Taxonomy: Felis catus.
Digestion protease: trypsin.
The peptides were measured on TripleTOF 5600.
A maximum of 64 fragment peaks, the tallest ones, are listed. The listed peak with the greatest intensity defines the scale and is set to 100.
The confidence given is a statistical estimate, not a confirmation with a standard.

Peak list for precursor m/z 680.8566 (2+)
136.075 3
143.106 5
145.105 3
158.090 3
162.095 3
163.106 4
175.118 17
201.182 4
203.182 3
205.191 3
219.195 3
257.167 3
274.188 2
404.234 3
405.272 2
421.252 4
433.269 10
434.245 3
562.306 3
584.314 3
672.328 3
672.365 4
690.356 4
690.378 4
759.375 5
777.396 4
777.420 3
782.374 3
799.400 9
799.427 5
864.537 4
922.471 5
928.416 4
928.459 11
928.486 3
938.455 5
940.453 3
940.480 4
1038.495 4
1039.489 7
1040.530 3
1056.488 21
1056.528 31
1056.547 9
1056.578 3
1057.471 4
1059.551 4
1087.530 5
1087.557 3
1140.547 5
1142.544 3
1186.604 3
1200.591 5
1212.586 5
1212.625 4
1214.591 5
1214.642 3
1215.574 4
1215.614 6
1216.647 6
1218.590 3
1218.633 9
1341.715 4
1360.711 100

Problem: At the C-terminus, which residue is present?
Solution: It is arginine (R).

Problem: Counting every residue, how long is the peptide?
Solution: Residues: 8.

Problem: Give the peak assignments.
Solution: 175.118 y1 +R, 274.188 y2 +V, 421.252 y3 +F, 584.314 y4 +Y, 799.400 y6 +QS, 928.459 y7 +E, 433.269 b1 +(itraq8)-Q, 562.306 b2 +E, 690.378 b3 +Q, 777.396 b4 +S, 940.480 b5 +Y, 1087.530 b6 +F, 1186.604 b7 +V, 158.090 y1-17, 404.234 y3-17, 782.374 y6-17, 672.365 b3-18, 759.375 b4-18, 922.471 b5-18, 405.272 a1, 1360.711 prec, 136.075 immonium Y

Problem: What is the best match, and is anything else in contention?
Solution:
1. (itraq8)-QEQSYFVR (0.99)

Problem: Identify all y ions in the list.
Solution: y1, y2, y3, y4, y6 and y7.

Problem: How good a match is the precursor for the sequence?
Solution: Theory gives m/z 680.8618; the error is then -7.6 ppm.